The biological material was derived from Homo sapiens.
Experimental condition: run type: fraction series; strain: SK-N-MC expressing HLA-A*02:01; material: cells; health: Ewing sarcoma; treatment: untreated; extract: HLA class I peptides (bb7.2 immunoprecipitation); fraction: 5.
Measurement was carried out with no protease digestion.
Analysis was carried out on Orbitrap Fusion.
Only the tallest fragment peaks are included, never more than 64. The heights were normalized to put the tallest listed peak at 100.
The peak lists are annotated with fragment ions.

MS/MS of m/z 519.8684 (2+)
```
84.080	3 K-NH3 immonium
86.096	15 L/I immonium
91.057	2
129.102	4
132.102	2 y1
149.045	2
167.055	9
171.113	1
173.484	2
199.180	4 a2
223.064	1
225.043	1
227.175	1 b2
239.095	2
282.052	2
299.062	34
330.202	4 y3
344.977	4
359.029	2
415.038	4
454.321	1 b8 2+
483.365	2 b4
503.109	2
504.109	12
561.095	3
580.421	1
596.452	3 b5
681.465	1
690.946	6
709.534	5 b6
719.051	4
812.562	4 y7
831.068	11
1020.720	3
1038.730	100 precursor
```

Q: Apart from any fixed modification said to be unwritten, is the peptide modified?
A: None.

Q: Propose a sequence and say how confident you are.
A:
  ILKKIIPTL	0.99

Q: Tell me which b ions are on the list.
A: b2, b4, b5, b6 and b8.

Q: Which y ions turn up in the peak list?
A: y1, y3 and y7.

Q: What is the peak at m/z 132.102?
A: You are looking at y1 at m/z 132.102, which corresponds to the last residue (L), charge 1+.